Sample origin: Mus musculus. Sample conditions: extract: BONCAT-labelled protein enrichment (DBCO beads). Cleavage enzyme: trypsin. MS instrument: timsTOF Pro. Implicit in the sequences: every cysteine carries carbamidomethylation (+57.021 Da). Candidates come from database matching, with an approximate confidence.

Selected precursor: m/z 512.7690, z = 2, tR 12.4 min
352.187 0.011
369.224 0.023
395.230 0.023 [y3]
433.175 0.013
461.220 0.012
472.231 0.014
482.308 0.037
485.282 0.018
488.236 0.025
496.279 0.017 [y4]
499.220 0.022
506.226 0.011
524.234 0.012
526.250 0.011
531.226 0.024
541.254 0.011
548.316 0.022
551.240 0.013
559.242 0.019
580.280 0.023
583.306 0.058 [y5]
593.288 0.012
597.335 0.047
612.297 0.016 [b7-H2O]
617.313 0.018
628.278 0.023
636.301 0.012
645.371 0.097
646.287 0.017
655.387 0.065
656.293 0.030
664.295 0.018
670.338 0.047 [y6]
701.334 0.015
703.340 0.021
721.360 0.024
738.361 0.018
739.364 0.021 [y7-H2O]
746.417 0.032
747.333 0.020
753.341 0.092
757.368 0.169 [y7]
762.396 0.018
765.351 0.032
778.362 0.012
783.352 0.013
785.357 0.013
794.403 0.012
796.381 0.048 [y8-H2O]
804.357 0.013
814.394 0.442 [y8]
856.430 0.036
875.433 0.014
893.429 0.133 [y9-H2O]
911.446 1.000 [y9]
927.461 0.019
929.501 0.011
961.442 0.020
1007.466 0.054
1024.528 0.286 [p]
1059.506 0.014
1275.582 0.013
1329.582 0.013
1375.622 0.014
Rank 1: LPGSSSTFTK - firm, 99%
Elemental formula: C45H73N11O16; Monoisotopic mass: 1023.5237 Da; Error: -0.2 ppm; Cleavages seen: 7 of 9; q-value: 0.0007; Protein's organism: Mus musculus